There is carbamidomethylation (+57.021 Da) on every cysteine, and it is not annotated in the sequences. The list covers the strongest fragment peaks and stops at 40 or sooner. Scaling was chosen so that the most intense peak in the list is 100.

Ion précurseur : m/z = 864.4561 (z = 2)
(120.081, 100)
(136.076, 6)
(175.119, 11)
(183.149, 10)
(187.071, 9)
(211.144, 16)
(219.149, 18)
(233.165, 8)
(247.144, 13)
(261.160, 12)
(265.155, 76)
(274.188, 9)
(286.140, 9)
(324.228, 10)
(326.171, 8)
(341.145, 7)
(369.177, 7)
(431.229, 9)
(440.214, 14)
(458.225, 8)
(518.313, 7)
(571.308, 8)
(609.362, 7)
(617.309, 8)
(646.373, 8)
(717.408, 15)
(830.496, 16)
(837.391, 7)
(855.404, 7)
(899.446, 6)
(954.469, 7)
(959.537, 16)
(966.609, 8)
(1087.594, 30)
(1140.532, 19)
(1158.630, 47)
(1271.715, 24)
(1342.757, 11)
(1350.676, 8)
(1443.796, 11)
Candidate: FVTTWGYVADPLIFV
Confidence: 90%
Modified residues: none
Elemental formula: C87H122N16O21
Monoisotopic mass: 1726.8970 Da
Precursor error: +0.3 ppm
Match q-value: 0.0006
From protein: DctP family TRAP transporter solute-binding subunit (H16_A1328, Q0KC03)
Measured neutral mass: 1726.898 Da
Residues the ladder does not order: F1-V2, T3-Y7, A9-D10, P11-L12, F14-V15
Ion assignments: 120.08 -> immonium F; 265.16 -> y2; 1140.53 -> b10; 219.15 -> a2; 211.14 -> PL internal; 247.14 -> b2; 261.16 -> IF internal; 324.23 -> PLI internal; 183.15 -> PL-28 internal; 187.07 -> AD internal; 431.23 -> b4-18; 286.14 -> VAD internal; 233.17 -> IF-28 internal; 1350.68 -> b12; 326.17 -> DPL internal; 617.31 -> b5-18; 954.47 -> b8; 855.40 -> b7; 837.39 -> b7-18; 136.08 -> immonium Y

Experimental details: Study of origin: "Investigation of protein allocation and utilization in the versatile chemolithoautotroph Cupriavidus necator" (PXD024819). The sample material stems from Cupriavidus necator H16. Conditions of this sample: strain: H16 (DSM 428); genome: GCA_000009285.2; material: whole cells; setting: chemostat steady state; medium: minimal medium, ammonium limitation (fructose carbon source); dilution rate: 0.25 per hour. Proteins were subjected to digestion with trypsin. Instrument: Q Exactive HF; fragmentation: HCD.